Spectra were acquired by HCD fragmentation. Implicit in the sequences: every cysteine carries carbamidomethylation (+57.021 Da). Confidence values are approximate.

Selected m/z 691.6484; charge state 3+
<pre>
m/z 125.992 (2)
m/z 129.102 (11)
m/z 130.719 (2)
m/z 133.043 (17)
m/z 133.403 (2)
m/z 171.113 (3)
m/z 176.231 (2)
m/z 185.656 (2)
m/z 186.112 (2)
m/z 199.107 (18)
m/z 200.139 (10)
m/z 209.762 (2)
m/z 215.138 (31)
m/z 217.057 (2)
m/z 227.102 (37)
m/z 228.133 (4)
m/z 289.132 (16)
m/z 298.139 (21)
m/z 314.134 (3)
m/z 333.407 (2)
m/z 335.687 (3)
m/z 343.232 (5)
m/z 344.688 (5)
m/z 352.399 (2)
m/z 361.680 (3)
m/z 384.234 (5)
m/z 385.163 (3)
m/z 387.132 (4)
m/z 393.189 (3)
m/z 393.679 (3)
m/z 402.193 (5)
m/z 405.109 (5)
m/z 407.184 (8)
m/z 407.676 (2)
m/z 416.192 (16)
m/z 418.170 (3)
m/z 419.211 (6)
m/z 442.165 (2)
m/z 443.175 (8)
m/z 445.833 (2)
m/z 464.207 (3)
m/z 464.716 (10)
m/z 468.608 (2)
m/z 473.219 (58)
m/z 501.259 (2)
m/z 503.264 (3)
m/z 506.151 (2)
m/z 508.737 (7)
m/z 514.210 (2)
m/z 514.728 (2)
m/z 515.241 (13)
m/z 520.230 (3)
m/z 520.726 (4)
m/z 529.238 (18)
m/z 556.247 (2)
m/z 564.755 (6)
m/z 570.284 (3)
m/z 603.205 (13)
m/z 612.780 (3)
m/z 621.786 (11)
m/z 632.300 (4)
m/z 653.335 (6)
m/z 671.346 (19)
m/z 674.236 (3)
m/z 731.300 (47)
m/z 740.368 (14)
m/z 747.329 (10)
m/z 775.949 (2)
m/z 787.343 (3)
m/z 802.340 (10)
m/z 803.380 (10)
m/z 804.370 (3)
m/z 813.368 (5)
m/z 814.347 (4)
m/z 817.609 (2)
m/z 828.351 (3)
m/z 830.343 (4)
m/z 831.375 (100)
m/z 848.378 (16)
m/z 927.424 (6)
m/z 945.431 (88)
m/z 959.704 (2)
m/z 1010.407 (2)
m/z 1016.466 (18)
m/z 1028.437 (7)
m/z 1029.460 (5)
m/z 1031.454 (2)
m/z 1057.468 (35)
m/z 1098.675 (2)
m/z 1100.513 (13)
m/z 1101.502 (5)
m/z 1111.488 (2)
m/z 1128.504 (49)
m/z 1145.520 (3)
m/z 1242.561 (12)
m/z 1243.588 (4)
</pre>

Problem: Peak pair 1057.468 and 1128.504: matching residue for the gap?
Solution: The separation is 71.036, consistent with alanine (A) at residue mass 71.037.

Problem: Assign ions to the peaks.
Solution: 831.375 (b7); 945.431 (y8); 473.219 (y8(2+)); 1128.504 (b10); 731.300 (PTDECK internal); 227.102 (PE internal); 1057.468 (b9); 215.138 (y2); 298.139 (PEA internal); 671.346 (b6); 529.238 (b9(2+)); 199.107 (PT internal); 1016.466 (y9); 133.043 (imm C(cam)); 416.192 (b7(2+)); 289.132 (CK internal); 848.378 (y7); 603.205 (PTDEC internal); 1100.513 (a10); 1242.561 (y11); 621.786 (y11(2+)); 200.139 (a2); 464.716 (b8(2+)); 747.329 (y6); 803.380 (a7); 443.175 (PTDE internal); 407.184 (b7-18(2+)); 508.737 (y9(2+)); 927.424 (y8-18); 653.335 (b6-18); 564.755 (b10(2+)); 343.232 (y3); 813.368 (b7-18); 384.234 (b3); 387.132 (CPE internal); 814.347 (b7-17); 632.300 (y5); 228.133 (b2); 520.726 (b9-17(2+)); 520.230 (b9-18(2+)); 612.780 (y11-18(2+)); 314.134 (PTD internal); 503.264 (y4); 171.113 (PT-28 internal); 418.170 (ECK internal); 1111.488 (b10-17); 407.676 (b7-17(2+)); 506.151 (TDEC internal); 556.247 (b10-17(2+))

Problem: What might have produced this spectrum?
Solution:
- NLREGTCPEAPTDECKPV, 99%

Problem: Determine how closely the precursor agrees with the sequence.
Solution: The expected m/z is 691.6507, making the error -3.3 ppm.

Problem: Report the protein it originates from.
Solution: Serotransferrin (TF, P02787), residues 344 to 361.

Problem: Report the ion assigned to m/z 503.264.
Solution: The peak at m/z 503.264 is assigned to y4, which represents the last 4 residues (CKPV), charge 1+.

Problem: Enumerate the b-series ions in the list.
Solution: b2, b3, b6, b7, b8, b9 and b10.